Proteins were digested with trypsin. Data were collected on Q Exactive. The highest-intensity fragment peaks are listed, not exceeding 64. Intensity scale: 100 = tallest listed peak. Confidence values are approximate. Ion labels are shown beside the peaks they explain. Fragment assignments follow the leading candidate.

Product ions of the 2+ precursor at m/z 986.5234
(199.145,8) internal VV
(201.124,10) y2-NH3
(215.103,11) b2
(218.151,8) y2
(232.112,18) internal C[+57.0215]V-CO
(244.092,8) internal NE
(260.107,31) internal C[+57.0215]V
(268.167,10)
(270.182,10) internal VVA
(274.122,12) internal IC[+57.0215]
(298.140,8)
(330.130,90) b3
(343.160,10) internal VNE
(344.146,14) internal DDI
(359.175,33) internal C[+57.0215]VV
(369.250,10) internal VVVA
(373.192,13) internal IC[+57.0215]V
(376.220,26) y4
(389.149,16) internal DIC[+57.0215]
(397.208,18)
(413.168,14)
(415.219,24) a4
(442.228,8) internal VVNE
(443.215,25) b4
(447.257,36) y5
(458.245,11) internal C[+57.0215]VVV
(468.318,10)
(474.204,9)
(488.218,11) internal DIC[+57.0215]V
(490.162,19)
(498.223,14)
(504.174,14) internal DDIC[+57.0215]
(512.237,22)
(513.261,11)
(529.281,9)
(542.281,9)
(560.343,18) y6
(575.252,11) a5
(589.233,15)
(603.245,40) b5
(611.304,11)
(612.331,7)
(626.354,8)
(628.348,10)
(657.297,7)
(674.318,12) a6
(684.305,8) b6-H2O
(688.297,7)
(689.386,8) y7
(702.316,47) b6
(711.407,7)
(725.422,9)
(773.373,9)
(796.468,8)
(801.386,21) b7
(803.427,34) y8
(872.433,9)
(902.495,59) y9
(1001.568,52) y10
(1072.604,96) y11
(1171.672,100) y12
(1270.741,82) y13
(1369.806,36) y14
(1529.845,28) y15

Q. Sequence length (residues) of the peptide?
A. Number of residues: 19.

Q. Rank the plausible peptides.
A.
* VDDIC[+57.0215]VVVAVVNEIASAAK (99%)